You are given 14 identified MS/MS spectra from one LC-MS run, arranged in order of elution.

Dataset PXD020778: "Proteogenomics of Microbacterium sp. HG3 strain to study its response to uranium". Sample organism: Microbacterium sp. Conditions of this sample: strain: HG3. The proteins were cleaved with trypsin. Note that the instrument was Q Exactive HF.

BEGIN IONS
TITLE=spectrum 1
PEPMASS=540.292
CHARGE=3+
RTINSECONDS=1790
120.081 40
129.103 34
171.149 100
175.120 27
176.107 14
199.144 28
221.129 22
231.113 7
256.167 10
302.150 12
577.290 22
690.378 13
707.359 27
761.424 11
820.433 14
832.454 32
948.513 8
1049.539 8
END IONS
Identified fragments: {"y1 +R": 175.12, "y6": 707.36, "y7 +L": 820.43, "y9 +TQ": 1049.54, "b2 +VV": 199.14, "b3 +G": 256.17, "a2": 171.15}
Best candidate: VVGVGSATQLADAM[+15.9949]KR
How sure: 0.90
PTMs: oxidation on M14; Neutral mass: 1617.854 Da

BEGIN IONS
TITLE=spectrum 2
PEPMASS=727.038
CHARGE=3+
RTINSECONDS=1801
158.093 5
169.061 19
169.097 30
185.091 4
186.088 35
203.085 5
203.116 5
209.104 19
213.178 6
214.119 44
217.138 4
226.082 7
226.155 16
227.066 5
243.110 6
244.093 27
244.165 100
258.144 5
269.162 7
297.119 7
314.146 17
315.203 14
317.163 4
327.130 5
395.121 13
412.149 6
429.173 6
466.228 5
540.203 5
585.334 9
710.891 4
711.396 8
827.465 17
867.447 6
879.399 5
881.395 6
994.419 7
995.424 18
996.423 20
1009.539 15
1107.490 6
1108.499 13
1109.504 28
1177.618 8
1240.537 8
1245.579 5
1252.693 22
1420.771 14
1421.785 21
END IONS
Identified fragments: {"y2 +PK": 244.17, "y3 +A": 315.20, "y6 +AQA": 585.33, "y8 +EL": 827.47, "y12": 1252.69, "y14 +PA": 1420.77, "y14 2+": 710.89, "b2 +AN": 186.09, "b3 +Q": 314.15, "b4 +D": 429.17, "y2-H2O": 226.16, "b2-NH3": 169.06, "b3-NH3": 297.12, "b4-NH3": 412.15, "b5-NH3": 540.20, "a2": 158.09, "int. PA": 169.10, "int. NQ": 243.11, "int. QD": 244.09, "int. EK": 258.14, "int. PAPAE": 466.23, "y14 M+1": 1421.79}
Best candidate: ANQDQTTPAPAEKELAQAAPK
How sure: 0.90
PTMs: none; Neutral mass: 2178.092 Da

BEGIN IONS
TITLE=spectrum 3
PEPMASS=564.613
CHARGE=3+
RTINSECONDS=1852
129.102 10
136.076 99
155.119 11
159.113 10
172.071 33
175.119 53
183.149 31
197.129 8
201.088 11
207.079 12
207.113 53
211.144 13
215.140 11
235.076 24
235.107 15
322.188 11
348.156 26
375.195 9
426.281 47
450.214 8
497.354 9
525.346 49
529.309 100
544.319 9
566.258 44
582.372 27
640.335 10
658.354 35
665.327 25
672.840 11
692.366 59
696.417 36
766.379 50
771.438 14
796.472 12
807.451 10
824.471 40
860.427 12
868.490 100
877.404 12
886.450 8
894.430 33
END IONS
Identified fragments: {"y1 +R": 175.12, "y4 +MGS": 450.21, "y8": 860.43, "y13 2+": 672.84, "b2 +M[+15.9949]S": 235.08, "b3 +I": 348.16, "a2": 207.08}
Best candidate: M[+15.9949]SIAAGERPLAEMGSR
How sure: 0.90
PTMs: oxidation on M1; Neutral mass: 1690.817 Da
Likely interfering peptide: RVAVVGNQPLEPSAVR (3+), giving b4 426.28, y5 529.31, b6 582.37, y6 658.35, b7 696.42, y7 771.44, b8 824.47, y8 868.49

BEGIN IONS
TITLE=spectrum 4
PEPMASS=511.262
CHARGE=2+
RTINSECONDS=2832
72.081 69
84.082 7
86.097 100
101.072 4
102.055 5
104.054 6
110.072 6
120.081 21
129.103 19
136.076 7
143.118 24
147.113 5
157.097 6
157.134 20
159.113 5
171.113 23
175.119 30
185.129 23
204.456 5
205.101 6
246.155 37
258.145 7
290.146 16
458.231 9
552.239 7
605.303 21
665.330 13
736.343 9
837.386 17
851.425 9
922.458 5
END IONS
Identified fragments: {"y1 +R": 175.12, "y2 +A": 246.16, "y4 +PD": 458.23, "y5 +F": 605.30, "y6 +M": 736.34, "y7 +T": 837.39, "b2 +LA": 185.13, "a2": 157.13, "imm(L/I)": 86.10, "imm(M)": 104.05, "imm(F)": 120.08}
Best candidate: LATMFPDAR
How sure: 0.99
PTMs: none; Neutral mass: 1020.509 Da

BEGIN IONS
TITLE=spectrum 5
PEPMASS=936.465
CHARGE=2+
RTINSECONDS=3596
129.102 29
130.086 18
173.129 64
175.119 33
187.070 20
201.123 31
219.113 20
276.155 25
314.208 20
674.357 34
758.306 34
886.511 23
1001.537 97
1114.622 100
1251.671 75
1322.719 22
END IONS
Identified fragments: {"y1 +R": 175.12, "y7": 674.36, "y9 +VI": 886.51, "y10 +D": 1001.54, "y11 +I": 1114.62, "y12 +H": 1251.67, "y13 +A": 1322.72, "b2 +AD": 187.07, "b7": 758.31, "int. FA": 219.11}
Best candidate: ADESFAHIDVIGGNVATR
How sure: 0.90
PTMs: none; Neutral mass: 1870.915 Da

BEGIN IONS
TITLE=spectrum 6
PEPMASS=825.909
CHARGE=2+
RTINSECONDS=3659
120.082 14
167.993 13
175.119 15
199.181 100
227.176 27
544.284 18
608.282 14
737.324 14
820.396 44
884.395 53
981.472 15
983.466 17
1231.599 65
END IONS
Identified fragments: {"y1 +R": 175.12, "y5": 608.28, "y6 +E": 737.32, "y7 +F": 884.40, "y8 +V": 983.47, "b2 +LI": 227.18, "y5-CH4SO": 544.28, "y7-CH4SO": 820.40, "y11-CH4SO": 1231.60, "a2": 199.18, "imm(F)": 120.08}
Best candidate: LIEPTNVFEGTQM[+15.9949]R
How sure: 0.90
PTMs: oxidation on M13; Neutral mass: 1649.803 Da

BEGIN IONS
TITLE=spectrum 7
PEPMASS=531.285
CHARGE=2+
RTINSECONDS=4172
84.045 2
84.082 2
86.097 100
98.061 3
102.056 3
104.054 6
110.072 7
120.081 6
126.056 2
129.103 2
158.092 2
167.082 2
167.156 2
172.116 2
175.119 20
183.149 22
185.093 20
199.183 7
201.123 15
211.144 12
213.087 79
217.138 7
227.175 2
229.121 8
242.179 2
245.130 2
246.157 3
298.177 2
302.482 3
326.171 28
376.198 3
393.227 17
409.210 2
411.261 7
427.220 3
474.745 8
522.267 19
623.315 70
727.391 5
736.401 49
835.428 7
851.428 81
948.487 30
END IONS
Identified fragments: {"y1 +R": 175.12, "y2 +A": 246.16, "y3 +F": 393.23, "y4 +E": 522.27, "y5 +T": 623.32, "y6 +I": 736.40, "y7 +D": 851.43, "y8 +P": 948.49, "y8 2+": 474.75, "b2 +LP": 211.14, "b3 +D": 326.17, "y1-NH3": 158.09, "y3-NH3": 376.20, "a2": 183.15, "a3": 298.18, "int. PD-CO": 185.09, "int. DI-CO": 201.12, "int. PD": 213.09, "int. DI": 229.12, "int. PDIT": 427.22, "imm(E-H2O)": 84.05, "imm(L/I)": 86.10, "imm(E)": 102.06, "imm(F)": 120.08}
Best candidate: LPDITEFAR
How sure: 0.99
PTMs: none; Neutral mass: 1060.555 Da

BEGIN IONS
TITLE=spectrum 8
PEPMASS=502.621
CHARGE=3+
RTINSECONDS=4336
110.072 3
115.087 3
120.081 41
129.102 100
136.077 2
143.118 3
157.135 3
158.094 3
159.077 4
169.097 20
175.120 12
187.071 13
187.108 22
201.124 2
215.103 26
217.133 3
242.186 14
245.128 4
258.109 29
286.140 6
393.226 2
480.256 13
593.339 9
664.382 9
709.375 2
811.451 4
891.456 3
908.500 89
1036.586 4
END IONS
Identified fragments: {"y1 +R": 175.12, "y3 +FA": 393.23, "y4 +S": 480.26, "y5 +L": 593.34, "y6 +A": 664.38, "y7 +F": 811.45, "y8 +P": 908.50, "y9 +K": 1036.59, "b2 +VD": 215.10, "b3 +A": 286.14, "y1-NH3": 158.09, "y8-NH3": 891.46, "a2": 187.11, "int. DA-CO": 159.08, "int. DA": 187.07, "int. LS": 201.12, "int. PF-CO": 217.13, "int. LK": 242.19, "int. PF": 245.13, "int. DAA": 258.11, "imm(F)": 120.08}
Best candidate: VDAALKPFALSFAR
How sure: 0.99
PTMs: none; Neutral mass: 1504.841 Da

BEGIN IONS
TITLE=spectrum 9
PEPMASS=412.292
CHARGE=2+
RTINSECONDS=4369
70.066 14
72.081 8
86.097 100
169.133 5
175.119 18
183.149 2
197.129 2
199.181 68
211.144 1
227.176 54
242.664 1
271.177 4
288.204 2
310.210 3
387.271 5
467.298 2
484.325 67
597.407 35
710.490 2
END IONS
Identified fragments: {"y1 +R": 175.12, "y2 +L": 288.20, "y3 +V": 387.27, "y4 +P": 484.33, "y4 2+": 242.66, "y5 +L": 597.41, "y6 +L": 710.49, "b2 +LL": 227.18, "y2-NH3": 271.18, "y4-NH3": 467.30, "a2": 199.18, "int. PV-CO": 169.13, "int. LP-CO": 183.15, "int. PV": 197.13, "int. LP": 211.14, "int. LPV": 310.21, "imm(P)": 70.07, "imm(V)": 72.08, "imm(L/I)": 86.10}
Best candidate: LLLPVLR
How sure: 0.98
PTMs: none; Neutral mass: 822.569 Da

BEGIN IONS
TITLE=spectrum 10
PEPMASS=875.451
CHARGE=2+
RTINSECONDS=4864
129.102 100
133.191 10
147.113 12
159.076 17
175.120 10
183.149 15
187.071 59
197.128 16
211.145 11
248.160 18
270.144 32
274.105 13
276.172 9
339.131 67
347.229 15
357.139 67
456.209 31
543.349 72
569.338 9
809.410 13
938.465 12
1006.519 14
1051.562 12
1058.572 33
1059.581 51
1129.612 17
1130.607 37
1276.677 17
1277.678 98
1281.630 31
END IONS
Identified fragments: {"y1 +K": 147.11, "y2 +T": 248.16, "y3 +V": 347.23, "y5 +PV": 543.35, "y10": 1058.57, "y11 +A": 1129.61, "y12 +F": 1276.68, "b2 +DA": 187.07, "b3 +S": 274.11, "y1-H2O": 129.10, "b4-H2O": 357.14, "b5-H2O": 456.21, "a2": 159.08, "int. LP-CO": 183.15, "int. PV": 197.13, "int. LP": 211.15}
Best candidate: DASTVFAGTEDLPVVTK
How sure: 0.99
PTMs: none; Neutral mass: 1748.887 Da

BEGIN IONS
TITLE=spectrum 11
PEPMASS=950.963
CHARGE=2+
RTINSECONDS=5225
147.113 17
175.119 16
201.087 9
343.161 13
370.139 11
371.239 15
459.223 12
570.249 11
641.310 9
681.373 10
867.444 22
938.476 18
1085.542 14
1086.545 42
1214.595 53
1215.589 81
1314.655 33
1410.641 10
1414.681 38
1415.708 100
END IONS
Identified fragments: {"y1 +R": 175.12, "y3 +PV": 371.24, "y5 +YF": 681.37, "y7 +GE": 867.44, "y8 +A": 938.48, "y9 +F": 1085.54, "y10 +E": 1214.60, "y12 +TV": 1414.68, "b5-H2O": 370.14, "b7-H2O": 570.25, "int. EGGV": 343.16}
Best candidate: SGEGGVTVEFAGEYFPVR
How sure: 0.90
PTMs: none; Neutral mass: 1899.911 Da

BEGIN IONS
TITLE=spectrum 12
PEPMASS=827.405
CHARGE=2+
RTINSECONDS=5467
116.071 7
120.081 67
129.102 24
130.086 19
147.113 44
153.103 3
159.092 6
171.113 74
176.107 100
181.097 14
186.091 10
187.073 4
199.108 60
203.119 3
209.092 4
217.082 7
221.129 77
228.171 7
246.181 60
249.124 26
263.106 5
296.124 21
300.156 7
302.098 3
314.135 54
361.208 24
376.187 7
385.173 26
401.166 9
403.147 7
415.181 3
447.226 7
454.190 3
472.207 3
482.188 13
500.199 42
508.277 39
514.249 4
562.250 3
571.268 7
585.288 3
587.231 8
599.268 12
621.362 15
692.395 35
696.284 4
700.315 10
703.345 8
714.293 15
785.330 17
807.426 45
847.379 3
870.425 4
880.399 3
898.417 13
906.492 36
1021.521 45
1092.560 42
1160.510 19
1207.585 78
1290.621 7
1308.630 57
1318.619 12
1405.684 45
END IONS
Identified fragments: {"y1 +K": 147.11, "y2 +V": 246.18, "y3 +D": 361.21, "y4 +F": 508.28, "y5 +I": 621.36, "y6 +A": 692.40, "y7 +D": 807.43, "y8 +V": 906.49, "y9 +D": 1021.52, "y10 +A": 1092.56, "y11 +D": 1207.59, "y12 +T": 1308.63, "y13 +P": 1405.68, "y13 2+": 703.35, "b2 +FT": 249.12, "b4 +PT": 447.23, "b5 +D": 562.25, "b8 +ADV": 847.38, "y1-H2O": 129.10, "y1-NH3": 130.09, "y2-H2O": 228.17, "y12-H2O": 1290.62, "a2": 221.13, "int. TP-CO": 171.11, "int. TP-H2O": 181.10, "int. DA": 187.07, "int. TP": 199.11, "int. TD": 217.08, "int. PTD-H2O": 296.12, "int. TPT": 300.16, "int. DAD": 302.10, "int. PTD": 314.14, "int. IFD": 376.19, "int. PTDA": 385.17, "int. DADV": 401.17, "int. TDAD": 403.15, "int. TPTD": 415.18, "int. PTDAD": 500.20, "int. PTDADV": 599.27, "imm(F)": 120.08}
Best candidate: FTPTDADVDAIFDVK
How sure: 0.99
PTMs: none; Neutral mass: 1652.795 Da

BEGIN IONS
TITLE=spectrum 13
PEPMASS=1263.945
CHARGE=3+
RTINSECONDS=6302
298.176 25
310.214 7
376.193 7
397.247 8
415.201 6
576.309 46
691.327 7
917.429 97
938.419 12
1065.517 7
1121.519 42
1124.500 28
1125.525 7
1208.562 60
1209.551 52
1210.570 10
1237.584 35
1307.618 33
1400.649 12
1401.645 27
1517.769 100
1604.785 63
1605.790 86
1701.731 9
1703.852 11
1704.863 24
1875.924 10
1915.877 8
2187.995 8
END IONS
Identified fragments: {"y3 +NSR": 376.19, "y5 +SI": 576.31, "y6 +D": 691.33, "y8 +PE": 917.43, "y10 +GF": 1121.52, "y11 +S": 1208.56, "y12 +V": 1307.62, "y14 +PI": 1517.77, "y15 +S": 1604.79, "y16 +V": 1703.85, "y18 +TA": 1875.92, "b9": 938.42, "b10 +W": 1124.50, "b11 +L": 1237.58, "b12 +Y": 1400.65, "int. SPI": 298.18, "y15 M+1": 1605.79}
Best candidate: IVSEDHAADWLYNGETITAVSPIVSGFPEDSINSR
How sure: 0.90
PTMs: none; Neutral mass: 3788.813 Da

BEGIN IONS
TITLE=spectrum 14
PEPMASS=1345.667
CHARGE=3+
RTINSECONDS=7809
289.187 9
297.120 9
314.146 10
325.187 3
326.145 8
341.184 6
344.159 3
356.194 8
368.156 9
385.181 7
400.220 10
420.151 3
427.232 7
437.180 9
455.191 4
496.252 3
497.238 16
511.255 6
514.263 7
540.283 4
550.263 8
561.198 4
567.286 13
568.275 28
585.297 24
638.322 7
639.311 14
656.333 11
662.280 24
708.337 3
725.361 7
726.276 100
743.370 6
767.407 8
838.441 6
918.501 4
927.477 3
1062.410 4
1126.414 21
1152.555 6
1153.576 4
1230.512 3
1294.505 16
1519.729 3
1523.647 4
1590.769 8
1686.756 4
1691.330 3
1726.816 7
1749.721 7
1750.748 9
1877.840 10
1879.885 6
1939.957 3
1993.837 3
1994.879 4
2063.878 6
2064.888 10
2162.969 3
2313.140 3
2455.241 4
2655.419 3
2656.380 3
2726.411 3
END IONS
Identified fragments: {"y7": 726.28, "y11": 1126.41, "y13 +PA": 1294.51, "y15 +KT": 1523.65, "y17 +PE": 1749.72, "y18 +K": 1877.84, "y20 +AD": 2063.88, "y21 +V": 2162.97, "b4": 400.22, "b5 +N": 514.26, "b6 +A": 585.30, "b7 +A": 656.33, "b8 +S": 743.37, "b10 +IA": 927.48, "y7-CH4SO": 662.28, "y11-CH4SO": 1062.41, "y13-CH4SO": 1230.51, "b5-H2O": 496.25, "b5-NH3": 497.24, "b6-H2O": 567.29, "b6-NH3": 568.28, "b7-H2O": 638.32, "b7-NH3": 639.31, "b8-H2O": 725.36, "b9-H2O": 838.44, "int. QNA": 314.15, "int. DKP": 341.18, "int. NAAS": 344.16, "int. LQN": 356.19, "int. QNAA": 385.18, "int. ALQN": 427.23, "int. PSGGM[+15.9949]D": 561.20, "y20 M+1": 2064.89}
Best candidate: SALQNAASIAALFLTTEAVVADKPEKTPAPMGDPSGGM[+15.9949]DF
How sure: 0.85
Alternative assignments: none of these (prob. 0.15)
PTMs: oxidation on M38; Neutral mass: 4033.979 Da